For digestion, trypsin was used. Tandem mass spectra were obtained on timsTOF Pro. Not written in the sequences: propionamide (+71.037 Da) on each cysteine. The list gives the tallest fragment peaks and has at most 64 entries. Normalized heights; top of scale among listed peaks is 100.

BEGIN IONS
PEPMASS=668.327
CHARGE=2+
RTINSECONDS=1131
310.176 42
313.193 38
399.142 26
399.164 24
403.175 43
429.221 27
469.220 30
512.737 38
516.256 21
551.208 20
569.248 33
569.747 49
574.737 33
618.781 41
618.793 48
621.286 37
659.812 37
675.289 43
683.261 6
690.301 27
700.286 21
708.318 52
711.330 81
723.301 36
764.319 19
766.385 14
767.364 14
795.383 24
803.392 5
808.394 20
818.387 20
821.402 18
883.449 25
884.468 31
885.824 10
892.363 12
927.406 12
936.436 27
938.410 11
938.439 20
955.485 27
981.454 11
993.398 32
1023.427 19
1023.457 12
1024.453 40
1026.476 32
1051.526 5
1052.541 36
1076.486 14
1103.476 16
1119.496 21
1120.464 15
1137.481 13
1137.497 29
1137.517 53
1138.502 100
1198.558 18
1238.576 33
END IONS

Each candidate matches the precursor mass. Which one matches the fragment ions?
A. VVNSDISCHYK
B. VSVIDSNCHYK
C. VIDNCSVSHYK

A

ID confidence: very high, 99%
Fragment ions: 310.176 (y2 +YK), 621.286 (y4 +CH), 708.318 (y5 +S), 821.402 (y6 +I), 936.436 (y7 +D), 1023.457 (y8 +S), 1137.497 (y9 +N), 569.248 (y9++), 618.793 (y10++ +V), 313.193 (b3 +VVN), 1026.476 (b9), 690.301 (y5-H2O), 803.392 (y6-H2O), 1119.496 (y9-H2O), 1120.464 (y9-NH3), 659.812 (precursor-NH3++)